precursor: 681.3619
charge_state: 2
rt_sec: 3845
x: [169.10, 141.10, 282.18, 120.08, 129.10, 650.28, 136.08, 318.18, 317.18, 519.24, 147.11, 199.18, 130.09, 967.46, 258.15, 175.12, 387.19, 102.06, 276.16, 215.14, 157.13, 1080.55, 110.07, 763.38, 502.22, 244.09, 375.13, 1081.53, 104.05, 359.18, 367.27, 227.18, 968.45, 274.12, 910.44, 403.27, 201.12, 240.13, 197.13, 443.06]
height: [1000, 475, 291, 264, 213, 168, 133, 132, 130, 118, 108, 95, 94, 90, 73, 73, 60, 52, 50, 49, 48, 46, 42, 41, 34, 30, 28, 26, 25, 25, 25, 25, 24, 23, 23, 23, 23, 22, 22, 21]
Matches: {"PAIIGFIMNEEK": "99%"}
Calculated monoisotopic mass: 1360.7061 Da
Share of listed intensity explained: 84%
Backbone bonds with an ion: 9 of 11
Protein: Acetate kinase (ackA, A0A0B7H073)
Location: 246-257
Peptide ends: one end was not made by the enzyme
Explained peaks:
| m/z | ion |
|---|---|
| 147.11 | y1 |
| 276.16 | y2 |
| 519.24 | y4 |
| 650.28 | y5 |
| 763.38 | y6 |
| 910.44 | y7 |
| 967.46 | y8 |
| 1080.55 | y9 |
| 169.10 | b2 |
| 282.18 | b3 |
| 129.10 | y1-H2O |
| 130.09 | y1-NH3 |
| 258.15 | y2-H2O |
| 387.19 | y3-H2O |
| 502.22 | y4-NH3 |
| 141.10 | a2 |
| 199.18 | II-CO internal |
| 227.18 | II internal |
| 244.09 | NE internal |
| 318.18 | IGF internal |
| 359.18 | IMN internal |
| 375.13 | MNE internal |
| 102.06 | immonium E |
| 104.05 | immonium M |
| 120.08 | immonium F |

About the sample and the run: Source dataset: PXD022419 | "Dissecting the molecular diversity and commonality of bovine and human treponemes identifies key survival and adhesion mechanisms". Sample conditions: material: cell pellet. The proteins were cleaved with trypsin. MS/MS acquired on Q Exactive.